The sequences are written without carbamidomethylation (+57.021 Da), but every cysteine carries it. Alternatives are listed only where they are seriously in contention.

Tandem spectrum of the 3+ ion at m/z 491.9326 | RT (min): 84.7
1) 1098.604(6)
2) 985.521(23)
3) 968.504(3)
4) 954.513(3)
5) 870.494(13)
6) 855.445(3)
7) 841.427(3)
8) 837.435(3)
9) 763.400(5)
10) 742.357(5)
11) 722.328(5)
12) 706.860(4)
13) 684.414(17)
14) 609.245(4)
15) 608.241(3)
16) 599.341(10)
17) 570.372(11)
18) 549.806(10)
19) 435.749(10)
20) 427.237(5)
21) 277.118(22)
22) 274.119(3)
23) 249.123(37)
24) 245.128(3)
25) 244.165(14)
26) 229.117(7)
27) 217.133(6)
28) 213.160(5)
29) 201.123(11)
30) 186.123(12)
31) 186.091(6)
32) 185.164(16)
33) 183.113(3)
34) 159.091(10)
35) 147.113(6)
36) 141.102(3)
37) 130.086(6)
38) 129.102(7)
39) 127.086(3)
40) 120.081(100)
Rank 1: FEVLDWNGRIPK
How sure: firm
Modifications: none
Theoretical neutral mass: 1472.7776 Da
Bond coverage: 8 of 11
Neutral mass: 1472.776 Da
Order not shown by the fragments: F1-E2, G8-I10
Matched peaks: [(120.081, "imm(F)"), (249.123, "a(2)"), (985.521, "y(8)"), (277.118, "b(2)"), (684.414, "y(6)"), (185.164, "int. VL-CO"), (244.165, "y(2)"), (870.494, "y(7)"), (570.372, "y(5)"), (201.123, "int. EV-CO"), (435.749, "y(7)²⁺"), (549.806, "y(9)²⁺"), (599.341, "y(10)²⁺"), (159.091, "imm(W)"), (129.102, "y(1)-H2O"), (229.117, "int. EV"), (130.086, "y(1)-NH3"), (147.113, "y(1)"), (1098.604, "y(9)"), (213.160, "int. VL"), (427.237, "y(7)-NH3²⁺")]

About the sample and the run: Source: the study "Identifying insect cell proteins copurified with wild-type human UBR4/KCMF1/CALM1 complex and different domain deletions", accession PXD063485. Sample organism: Trichoplusia ni. Proteins were digested with trypsin. Fragmentation by HCD; spectra measured on Orbitrap Exploris 480.